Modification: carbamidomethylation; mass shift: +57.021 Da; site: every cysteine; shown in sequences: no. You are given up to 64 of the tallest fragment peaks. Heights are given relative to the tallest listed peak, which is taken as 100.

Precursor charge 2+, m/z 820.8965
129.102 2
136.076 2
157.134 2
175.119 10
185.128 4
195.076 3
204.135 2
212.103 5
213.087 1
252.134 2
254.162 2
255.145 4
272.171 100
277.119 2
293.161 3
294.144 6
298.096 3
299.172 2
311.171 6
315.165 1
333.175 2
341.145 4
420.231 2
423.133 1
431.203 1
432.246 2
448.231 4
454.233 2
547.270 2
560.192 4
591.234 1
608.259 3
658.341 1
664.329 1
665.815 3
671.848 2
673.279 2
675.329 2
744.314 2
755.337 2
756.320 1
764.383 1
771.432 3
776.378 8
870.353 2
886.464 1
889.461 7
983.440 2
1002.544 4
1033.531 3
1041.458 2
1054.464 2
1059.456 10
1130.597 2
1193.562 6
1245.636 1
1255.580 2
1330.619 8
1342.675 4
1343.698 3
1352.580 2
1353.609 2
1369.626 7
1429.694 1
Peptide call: NPVHCFDLASLDPR
Match confidence: 0.99
Modifications: only the fixed ones; Precursor error: +0.5 ppm; Bond coverage: 10 of 13; Protein match: Ribosomal RNA-processing protein 8 (RRP8, O43159); Residues: 328-341; Protein's organism: Homo sapiens; Neutral mass: 1639.778 Da; Order not fixed by the main ion series: N1-P2, S10-D12
Assigned peaks:
y1 +R 175.119
y2 +P 272.171
y7 771.432
y8 +D 886.464
y9 +F 1033.531
y10 +C 1193.562
y11 +H 1330.619
y11²⁺ 665.815
y12 +V 1429.694
b2 +NP 212.103
b3 +V 311.171
b4 +H 448.231
b5 +C 608.259
b6 +F 755.337
b7 +D 870.353
b8 +L 983.440
b9 +A 1054.464
b12 +SLD 1369.626
y2-H2O 254.162
y2-NH3 255.145
b2-NH3 195.076
b3-H2O 293.161
b3-NH3 294.144
b4-NH3 431.203
b5-NH3 591.234
b12-NH3 1352.580
internal LA-CO 157.134
internal LA 185.128
internal DP 213.087
internal HC 298.096
internal CFD 423.133
internal HCFD 560.192

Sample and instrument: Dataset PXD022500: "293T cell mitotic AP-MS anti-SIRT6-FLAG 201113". Sample origin: Homo sapiens. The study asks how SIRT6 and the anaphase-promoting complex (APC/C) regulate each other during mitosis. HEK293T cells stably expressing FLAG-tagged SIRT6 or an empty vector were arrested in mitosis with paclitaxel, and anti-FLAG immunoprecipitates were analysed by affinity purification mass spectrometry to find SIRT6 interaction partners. Sample conditions: strain: HEK293T; material: cells; treatment: paclitaxel (mitotic arrest); time: mitosis; medium: DMEM with 10% fetal bovine serum; extract: anti-FLAG immunoprecipitation, in-gel digest. Proteins were subjected to digestion with trypsin. Data were collected with HCD fragmentation on Q Exactive HF.